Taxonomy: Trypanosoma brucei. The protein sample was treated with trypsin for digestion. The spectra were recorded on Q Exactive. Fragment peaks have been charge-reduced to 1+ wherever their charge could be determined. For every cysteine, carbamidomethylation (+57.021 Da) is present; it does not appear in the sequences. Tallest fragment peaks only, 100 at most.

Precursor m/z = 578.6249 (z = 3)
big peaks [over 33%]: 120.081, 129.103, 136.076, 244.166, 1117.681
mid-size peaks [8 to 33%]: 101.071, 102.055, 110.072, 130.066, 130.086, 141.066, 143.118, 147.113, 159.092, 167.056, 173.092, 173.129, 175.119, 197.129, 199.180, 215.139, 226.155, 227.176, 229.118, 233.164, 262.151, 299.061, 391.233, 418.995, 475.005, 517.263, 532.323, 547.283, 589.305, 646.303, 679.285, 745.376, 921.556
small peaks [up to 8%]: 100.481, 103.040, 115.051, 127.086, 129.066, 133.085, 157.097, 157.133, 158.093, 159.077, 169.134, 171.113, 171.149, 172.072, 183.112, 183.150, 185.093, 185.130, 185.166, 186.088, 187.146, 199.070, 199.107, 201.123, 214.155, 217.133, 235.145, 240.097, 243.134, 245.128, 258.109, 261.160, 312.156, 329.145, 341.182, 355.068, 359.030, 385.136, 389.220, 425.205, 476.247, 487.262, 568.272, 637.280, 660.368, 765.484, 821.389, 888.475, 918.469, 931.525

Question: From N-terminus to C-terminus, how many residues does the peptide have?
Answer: Its length is 16 residues.

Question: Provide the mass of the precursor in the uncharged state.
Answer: Subtract 1.00728 from the m/z and multiply the result by 3: 1732.853 Da.

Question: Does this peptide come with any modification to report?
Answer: None to report.

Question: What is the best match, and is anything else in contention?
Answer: LFQEAIDTAVESADPK, 0.99

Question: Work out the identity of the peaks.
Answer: 147.113 -> y1 | 244.166 -> y2 | 517.263 -> y5 | 646.303 -> y6 | 745.376 -> y7 | 261.160 -> b2 | 389.220 -> b3 | 589.305 -> b5 | 918.469 -> b8 | 129.103 -> y1-H2O | 130.086 -> y1-NH3 | 226.155 -> y2-H2O | 341.182 -> y3-H2O | 233.164 -> a2 | 329.145 -> int. QEA | 101.071 -> Q immonium | 102.055 -> E immonium | 120.081 -> F immonium